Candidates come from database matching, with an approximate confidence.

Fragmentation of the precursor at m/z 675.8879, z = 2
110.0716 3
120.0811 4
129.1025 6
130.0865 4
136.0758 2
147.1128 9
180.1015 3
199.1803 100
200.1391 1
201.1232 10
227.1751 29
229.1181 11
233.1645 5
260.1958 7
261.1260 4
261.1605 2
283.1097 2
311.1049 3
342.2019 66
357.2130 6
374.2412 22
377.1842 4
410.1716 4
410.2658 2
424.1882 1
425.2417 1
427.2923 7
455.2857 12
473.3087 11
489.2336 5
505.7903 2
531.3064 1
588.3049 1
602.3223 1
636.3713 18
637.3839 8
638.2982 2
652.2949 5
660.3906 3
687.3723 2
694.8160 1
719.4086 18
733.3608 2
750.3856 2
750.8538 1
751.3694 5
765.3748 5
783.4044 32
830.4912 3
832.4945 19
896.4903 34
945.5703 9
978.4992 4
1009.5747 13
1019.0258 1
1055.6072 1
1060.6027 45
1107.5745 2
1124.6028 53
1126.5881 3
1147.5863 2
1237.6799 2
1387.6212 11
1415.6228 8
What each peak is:
147.11,y1 +K
260.20,y2 +L
374.24,y3 +N
473.31,y4 +V
636.37,y5 +Y
783.40,y6 +M(+15.99)
896.49,y7 +L
1009.57,y8 +L
1124.60,y9 +D
1237.68,y10 +I
227.18,b2 +LI
342.20,b3 +D
455.29,b4 +L
129.10,y1-H2O
130.09,y1-NH3
357.21,y3-NH3
719.41,y6-CH4SO
832.49,y7-CH4SO
945.57,y8-CH4SO
1060.60,y9-CH4SO
1107.57,y9-NH3
199.18,a2
427.29,a4
201.12,internal ID-CO
229.12,internal ID
261.13,internal LM(+15.99)
283.11,internal M(+15.99)Y-CO
311.10,internal M(+15.99)Y
377.18,internal YVN
410.17,internal M(+15.99)YV
424.19,internal LM(+15.99)Y
489.23,internal DLLM(+15.99)
136.08,imm. Y
Candidate sequences: {"LIDLLM(+15.99)YVNLK": "99%"}
Modified residues: oxidation on M6; Formula: C63H107N13O17S; Theoretical neutral mass: 1349.7629 Da; Intensity explained: 85%; Cleavages seen: 10 of 10; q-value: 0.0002

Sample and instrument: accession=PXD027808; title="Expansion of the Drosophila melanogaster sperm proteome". Sample species: Drosophila melanogaster. Recorded for this sample: strain: w1118; material: sperm from seminal vesicles; time: 7 days old; medium: cornmeal medium. Proteolysis was carried out with trypsin. Tandem mass spectra were obtained on Q Exactive.